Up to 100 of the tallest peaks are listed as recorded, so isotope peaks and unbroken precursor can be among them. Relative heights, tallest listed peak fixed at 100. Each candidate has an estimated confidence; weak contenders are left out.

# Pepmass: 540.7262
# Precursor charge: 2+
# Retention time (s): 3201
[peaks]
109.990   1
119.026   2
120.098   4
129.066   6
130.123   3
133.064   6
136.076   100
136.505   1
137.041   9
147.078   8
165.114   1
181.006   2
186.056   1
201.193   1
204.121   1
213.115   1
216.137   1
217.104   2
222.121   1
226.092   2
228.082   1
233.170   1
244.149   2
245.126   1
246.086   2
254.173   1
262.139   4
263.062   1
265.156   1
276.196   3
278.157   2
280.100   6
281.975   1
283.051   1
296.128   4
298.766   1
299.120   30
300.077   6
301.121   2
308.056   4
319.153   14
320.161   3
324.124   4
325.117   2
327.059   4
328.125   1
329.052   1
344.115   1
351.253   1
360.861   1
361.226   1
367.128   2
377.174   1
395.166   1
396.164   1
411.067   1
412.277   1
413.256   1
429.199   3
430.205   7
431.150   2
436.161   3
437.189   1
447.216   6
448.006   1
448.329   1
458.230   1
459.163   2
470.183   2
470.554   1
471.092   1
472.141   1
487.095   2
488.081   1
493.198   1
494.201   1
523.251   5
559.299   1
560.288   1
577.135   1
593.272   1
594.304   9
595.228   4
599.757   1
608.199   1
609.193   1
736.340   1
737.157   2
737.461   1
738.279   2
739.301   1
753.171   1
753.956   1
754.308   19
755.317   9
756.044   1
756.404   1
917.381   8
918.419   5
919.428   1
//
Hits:
  YYC[Carbamidomethyl]FQGN[Deamidated]K - 0.98
Molecular formula: C49H65N11O15S | Precursor mass error: -0.4 ppm | Bonds covered: 6 of 7 | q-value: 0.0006 | Neutral mass: 1079.438 Da | Residues the ladder does not order: N7-K8
Assignments:
| m/z | ion |
|---|---|
| 262.139 | y2 |
| 319.153 | y3 |
| 447.216 | y4 |
| 594.304 | y5 |
| 754.308 | y6 |
| 917.381 | y7 |
| 430.205 | y4-NH3 |
| 459.163 | a3 |
| 436.161 | int C[Carbamidomethyl]FQ |
| 136.076 | imm. Y |
| 320.161 | y3 isotope |
| 755.317 | y6 isotope |

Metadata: Sampled organism(s): Mus musculus. enzyme=trypsin.